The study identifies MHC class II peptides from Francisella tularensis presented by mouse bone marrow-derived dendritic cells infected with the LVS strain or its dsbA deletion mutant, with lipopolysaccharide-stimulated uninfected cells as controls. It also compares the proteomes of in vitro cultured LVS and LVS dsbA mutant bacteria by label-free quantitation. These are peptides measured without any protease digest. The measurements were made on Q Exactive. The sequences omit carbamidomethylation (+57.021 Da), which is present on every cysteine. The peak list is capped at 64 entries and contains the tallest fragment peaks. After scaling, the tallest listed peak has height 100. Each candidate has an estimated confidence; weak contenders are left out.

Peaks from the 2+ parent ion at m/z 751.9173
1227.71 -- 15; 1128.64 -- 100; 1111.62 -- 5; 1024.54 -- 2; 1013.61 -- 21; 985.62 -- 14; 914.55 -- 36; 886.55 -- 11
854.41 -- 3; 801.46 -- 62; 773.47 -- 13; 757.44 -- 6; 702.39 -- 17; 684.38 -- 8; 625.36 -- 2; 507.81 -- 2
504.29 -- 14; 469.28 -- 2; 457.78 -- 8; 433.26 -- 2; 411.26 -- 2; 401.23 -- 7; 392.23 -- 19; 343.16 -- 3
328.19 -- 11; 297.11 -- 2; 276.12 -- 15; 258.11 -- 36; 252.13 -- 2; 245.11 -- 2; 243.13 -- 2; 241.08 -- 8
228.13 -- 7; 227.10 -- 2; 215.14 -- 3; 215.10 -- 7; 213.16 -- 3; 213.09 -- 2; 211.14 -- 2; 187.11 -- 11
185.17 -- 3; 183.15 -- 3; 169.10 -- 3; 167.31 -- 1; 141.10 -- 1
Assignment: RYIAPTVLVDVQE
Posterior probability: 99%
Close rivals: n/a
Modified residues: none; Chemical formula: C68H111N17O21; Share of listed intensity explained: 92%; Order not shown by the fragments: R1-I3, P5-T6, Q12-E13
Peaks accounted for:
internal AP-CO	141.10
internal AP	169.10
internal VL-CO	185.17
internal VD-CO	187.11
internal VL	213.16
internal VD	215.10
internal VQ	228.13
y_2-H2O	258.11
y_2	276.12
internal LVD	328.19
internal DVQ	343.16
b_7-H2O++	392.23
b_7++	401.23
internal PTVL	411.26
b_3	433.26
b_8++	457.78
b_4	504.29
internal PTVLVD	625.36
b_6-H2O	684.38
b_6	702.39
a_7	773.47
b_7	801.46
a_8	886.55
b_8	914.55
a_9	985.62
b_9	1013.61
b_10-NH3	1111.62
b_10	1128.64
b_11	1227.71